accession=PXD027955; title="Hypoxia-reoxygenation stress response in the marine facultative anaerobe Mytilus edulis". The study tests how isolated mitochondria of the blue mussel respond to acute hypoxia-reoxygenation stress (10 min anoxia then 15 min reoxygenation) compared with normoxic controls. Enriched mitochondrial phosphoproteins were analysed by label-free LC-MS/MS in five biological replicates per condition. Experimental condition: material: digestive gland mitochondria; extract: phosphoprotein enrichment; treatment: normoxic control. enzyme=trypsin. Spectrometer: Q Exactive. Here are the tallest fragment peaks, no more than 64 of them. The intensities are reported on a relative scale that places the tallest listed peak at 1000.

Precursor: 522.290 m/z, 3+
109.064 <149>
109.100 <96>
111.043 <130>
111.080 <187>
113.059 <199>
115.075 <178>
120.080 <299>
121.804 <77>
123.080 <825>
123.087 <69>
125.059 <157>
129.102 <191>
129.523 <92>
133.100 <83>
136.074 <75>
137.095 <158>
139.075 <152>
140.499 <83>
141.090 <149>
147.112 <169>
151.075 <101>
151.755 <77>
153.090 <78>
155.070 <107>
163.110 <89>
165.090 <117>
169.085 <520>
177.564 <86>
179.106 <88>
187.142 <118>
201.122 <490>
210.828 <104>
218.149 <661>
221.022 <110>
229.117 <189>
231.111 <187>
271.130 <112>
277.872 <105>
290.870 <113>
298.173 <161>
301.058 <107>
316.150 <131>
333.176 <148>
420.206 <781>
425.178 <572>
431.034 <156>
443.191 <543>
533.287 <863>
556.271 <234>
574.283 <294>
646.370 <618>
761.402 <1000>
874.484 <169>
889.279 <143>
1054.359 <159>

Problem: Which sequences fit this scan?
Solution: EFTTLVIDILSDAK [90%]

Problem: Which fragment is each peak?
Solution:
- y7, 761.402
- y5, 533.287
- y4, 420.206
- y2, 218.149
- y6, 646.370
- y2-NH3, 201.122
- Imm-F, 120.080
- b5-H2O, 574.283
- y1-H2O, 129.102
- internal ID, 229.117
- y1, 147.112
- y8, 874.484
- y3, 333.176
- y3-NH3, 316.150

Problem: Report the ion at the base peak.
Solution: You are looking at y7 at m/z 761.402, which corresponds to the last 7 residues (DILSDAK), charge 1+.

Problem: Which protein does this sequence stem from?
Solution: GIT2 (MEDL_49878, A0A8S3TUU6), residues 214 to 227; number of other genes with the same peptide: 1.

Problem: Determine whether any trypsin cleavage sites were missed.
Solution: Missed cleavages: none.

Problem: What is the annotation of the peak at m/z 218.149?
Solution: Identity of m/z 218.149: y2 - the last 2 residues (AK), charge 1+.